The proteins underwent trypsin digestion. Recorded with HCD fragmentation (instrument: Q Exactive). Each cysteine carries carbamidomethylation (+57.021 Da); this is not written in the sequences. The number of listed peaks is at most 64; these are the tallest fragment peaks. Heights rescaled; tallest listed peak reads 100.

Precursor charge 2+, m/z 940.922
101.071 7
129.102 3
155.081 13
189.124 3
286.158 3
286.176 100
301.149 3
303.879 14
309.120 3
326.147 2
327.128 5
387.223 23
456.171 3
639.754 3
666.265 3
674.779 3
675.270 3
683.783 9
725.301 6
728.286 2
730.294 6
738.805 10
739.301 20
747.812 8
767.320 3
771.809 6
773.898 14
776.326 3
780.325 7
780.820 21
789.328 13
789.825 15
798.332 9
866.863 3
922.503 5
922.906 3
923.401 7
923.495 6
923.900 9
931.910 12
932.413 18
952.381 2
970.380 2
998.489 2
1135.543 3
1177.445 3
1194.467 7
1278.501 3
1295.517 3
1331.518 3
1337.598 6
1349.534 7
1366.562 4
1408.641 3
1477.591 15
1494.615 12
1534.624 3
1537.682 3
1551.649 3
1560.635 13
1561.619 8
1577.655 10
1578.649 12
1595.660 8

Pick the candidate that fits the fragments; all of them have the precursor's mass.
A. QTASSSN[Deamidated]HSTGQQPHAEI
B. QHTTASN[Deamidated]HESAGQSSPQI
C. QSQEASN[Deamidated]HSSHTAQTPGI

The peptide is QSQEASN[Deamidated]HSSHTAQTPGI (C).

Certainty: 98%
Assigned peaks: 189.124: y2 +GI | 286.176: y3 +P | 387.223: y4 +T | 998.489: y10 | 1135.543: y11 +H | 1337.598: y13 +SN[Deamidated] | 1408.641: y14 +A | 1537.682: y15 +E | 970.380: b9 | 1194.467: b11 +SH | 1295.517: b12 +T | 1366.562: b13 +A | 683.783: b13^2+ | 1494.615: b14 +Q | 747.812: b14^2+ | 1595.660: b15 +T | 798.332: b15^2+ | 326.147: b3-H2O | 327.128: b3-NH3 | 456.171: b4-NH3 | 728.286: b7-H2O | 952.381: b9-H2O | 1177.445: b11-NH3 | 1278.501: b12-NH3 | 639.754: b12-NH3^2+ | 1349.534: b13-NH3 | 674.779: b13-H2O^2+ | 675.270: b13-NH3^2+ | 1477.591: b14-NH3 | 738.805: b14-H2O^2+ | 739.301: b14-NH3^2+ | 1577.655: b15-H2O | 1578.649: b15-NH3 | 789.328: b15-H2O^2+ | 789.825: b15-NH3^2+ | 866.863: b17-NH3^2+ | 101.071: a1 | 931.910: precursor-H2O^2+ | 932.413: precursor-NH3^2+ | 155.081: int. PG | 301.149: int. TAQ